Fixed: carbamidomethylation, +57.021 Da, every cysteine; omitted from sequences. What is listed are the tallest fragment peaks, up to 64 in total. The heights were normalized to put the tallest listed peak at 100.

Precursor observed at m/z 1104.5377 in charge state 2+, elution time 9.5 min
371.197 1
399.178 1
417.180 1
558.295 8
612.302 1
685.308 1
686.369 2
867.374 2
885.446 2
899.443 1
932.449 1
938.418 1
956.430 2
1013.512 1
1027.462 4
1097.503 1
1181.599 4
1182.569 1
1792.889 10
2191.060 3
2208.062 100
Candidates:
* ENTAPATEAAAPAQAQQPATGGR, 90%
Modified residues: none | Formula: C90H146N30O35 | Precursor error: +1.9 ppm | Intensity explained: 92% | Bonds covered: 8 of 22 | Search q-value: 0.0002 | Taxon: Akkermansia muciniphila | Residues whose order the peaks leave open: E1-A4, P5-T7, E8-A10, P12-A13, A15-Q16, P18-R23
Fragment matches: {"y6": 558.30, "y7": 686.37, "y9": 885.45, "y10": 1013.51, "y12": 1181.60, "y19": 1792.89, "b7": 685.31, "b10": 956.43, "b11": 1027.46, "b9-H2O": 867.37, "b10-H2O": 938.42, "parent": 2208.06}

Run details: The sample originates from Akkermansia muciniphila ATCC BAA-835. Conditions of this sample: strain: ATCC BAA-835; treatment: monoculture; medium: BHI base medium; material: cell pellet; time: 24 h. Proteins were proteolysed with trypsin. MS instrument: timsTOF Pro.